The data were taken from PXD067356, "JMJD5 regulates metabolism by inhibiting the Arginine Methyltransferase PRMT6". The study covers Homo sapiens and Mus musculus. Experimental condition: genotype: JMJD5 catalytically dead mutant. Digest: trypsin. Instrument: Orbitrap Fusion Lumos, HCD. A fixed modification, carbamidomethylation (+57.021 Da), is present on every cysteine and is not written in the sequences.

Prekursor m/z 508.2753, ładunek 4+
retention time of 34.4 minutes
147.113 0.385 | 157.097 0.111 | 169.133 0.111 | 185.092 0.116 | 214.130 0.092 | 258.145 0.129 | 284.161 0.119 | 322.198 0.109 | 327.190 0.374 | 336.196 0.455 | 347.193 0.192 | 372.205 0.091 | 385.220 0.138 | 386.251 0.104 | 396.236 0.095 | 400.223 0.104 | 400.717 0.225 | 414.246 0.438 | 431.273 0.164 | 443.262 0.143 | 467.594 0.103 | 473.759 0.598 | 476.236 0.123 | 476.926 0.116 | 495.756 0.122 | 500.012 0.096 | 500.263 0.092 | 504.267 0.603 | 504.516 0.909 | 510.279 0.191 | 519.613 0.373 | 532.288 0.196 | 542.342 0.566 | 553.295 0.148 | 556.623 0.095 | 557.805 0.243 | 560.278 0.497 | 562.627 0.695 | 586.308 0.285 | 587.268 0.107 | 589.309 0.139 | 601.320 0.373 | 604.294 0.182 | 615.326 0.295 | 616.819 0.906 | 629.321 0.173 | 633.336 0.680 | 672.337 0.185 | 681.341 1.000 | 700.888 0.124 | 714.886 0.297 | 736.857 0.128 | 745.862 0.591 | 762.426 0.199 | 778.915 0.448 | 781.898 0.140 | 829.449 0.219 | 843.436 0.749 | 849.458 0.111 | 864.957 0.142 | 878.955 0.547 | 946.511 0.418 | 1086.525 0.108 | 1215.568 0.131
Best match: RIDFTPVSPAPSPTRGFGK
Chance of being right: 99%
Mods: none
Chemical formula: C92H144N26O26
Calculated mass: 2029.0745 Da
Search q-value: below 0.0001
Order not shown by the fragments: R1-D3, P6-V7, P9-A10, P13-G18
Assignments: 147.113 [y1] | 762.426 [y7] | 849.458 [y8] | 946.511 [y9] | 473.759 [y9++] | 557.805 [y11++] | 372.205 [y11+++] | 601.320 [y12++] | 385.220 [b3] | 532.288 [b4] | 633.336 [b5] | 615.326 [b5-H2O] | 284.161 [int PVS]